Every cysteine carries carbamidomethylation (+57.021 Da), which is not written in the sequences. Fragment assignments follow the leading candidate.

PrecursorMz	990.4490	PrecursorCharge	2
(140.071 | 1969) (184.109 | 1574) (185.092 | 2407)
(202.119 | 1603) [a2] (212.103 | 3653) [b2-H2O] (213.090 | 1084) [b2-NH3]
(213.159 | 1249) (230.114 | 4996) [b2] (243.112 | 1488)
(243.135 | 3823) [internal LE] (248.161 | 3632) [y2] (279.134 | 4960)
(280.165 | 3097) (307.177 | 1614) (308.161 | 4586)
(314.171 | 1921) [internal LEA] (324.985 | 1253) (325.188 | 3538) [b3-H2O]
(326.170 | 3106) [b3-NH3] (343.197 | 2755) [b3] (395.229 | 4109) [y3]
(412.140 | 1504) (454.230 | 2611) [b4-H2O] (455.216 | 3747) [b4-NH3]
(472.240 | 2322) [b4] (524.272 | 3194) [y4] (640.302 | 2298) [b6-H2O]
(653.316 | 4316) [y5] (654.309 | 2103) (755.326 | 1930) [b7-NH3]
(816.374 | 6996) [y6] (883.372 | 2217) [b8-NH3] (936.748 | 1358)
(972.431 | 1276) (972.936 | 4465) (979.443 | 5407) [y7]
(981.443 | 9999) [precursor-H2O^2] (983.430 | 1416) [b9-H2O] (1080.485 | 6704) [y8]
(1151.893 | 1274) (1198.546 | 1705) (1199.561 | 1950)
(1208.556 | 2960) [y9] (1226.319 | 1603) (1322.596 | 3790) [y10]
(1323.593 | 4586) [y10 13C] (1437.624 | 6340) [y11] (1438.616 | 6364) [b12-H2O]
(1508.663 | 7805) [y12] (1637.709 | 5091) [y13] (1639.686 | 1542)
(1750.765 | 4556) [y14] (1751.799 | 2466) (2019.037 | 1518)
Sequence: QTLEADNQTYYEEFTK
Chance of being right: 0.99
Other candidates: nothing close
Modified residues: none; Elemental formula: C87H126N20O33; Mass error: +1.9 ppm; Cleavages seen: 13 of 15; Source protein: Ribosome biogenesis protein MAK21 (MAK21, Q12176); Location: 251-266; Taxon: Saccharomyces cerevisiae; Observed mass: 1978.883 Da; Stretches of unproven order: Q1-T2, T15-K16

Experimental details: Source organism: Saccharomyces cerevisiae. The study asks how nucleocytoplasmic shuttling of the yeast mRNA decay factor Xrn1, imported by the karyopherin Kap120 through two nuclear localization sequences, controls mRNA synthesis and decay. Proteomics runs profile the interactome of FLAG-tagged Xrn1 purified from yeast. Recorded for this sample: treatment: anti-FLAG pull-down (bait Xrn1-FLAG); extract: SDS-PAGE in-gel tryptic digest. The peptides result from digestion with trypsin. The mass spectrometer used was Q Exactive, with HCD as the fragmentation method.